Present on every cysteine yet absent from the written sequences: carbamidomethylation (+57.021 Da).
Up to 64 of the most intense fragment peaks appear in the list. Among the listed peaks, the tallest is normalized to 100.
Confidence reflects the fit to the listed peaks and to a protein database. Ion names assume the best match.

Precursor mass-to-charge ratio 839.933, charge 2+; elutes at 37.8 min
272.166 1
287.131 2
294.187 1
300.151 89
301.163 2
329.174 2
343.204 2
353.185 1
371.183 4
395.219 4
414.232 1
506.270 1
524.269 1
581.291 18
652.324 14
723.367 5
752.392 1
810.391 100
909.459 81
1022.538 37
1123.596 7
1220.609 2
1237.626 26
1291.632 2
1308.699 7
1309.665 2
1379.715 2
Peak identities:
294.187 → y2 +FK
395.219 → y3 +T
524.269 → y4 +E
581.291 → y5 +G
652.324 → y6 +A
723.367 → y7 +A
810.391 → y8 +S
909.459 → y9 +V
1022.538 → y10 +L
1123.596 → y11 +T
1237.626 → y12 +N
1308.699 → y13 +A
1379.715 → y14 +A
300.151 → b3 +ADL
371.183 → b4 +A
506.270 → y4-H2O
1220.609 → y12-NH3
1291.632 → y13-NH3
353.185 → b4-H2O
752.392 → b8-H2O
272.166 → a3
287.131 → int(ANT)
329.174 → int(NTL)
Top candidate: ADLAANTLVSAAGETFK
Confidence in the match: confident
Not ruled out: none
Chemical formula: C73H119N19O26
Calculated mass: 1677.8574 Da
Intensity explained: 98%
Neutral mass: 1677.851 Da
Stretches of unproven order: A1-L3, F16-K17

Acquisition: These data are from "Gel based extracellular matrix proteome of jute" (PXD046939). The biological material was derived from Corchorus olitorius. Sample details: strain: O-4; material: seedling. Proteolysis was carried out with trypsin. The instrument used was TripleTOF 6600.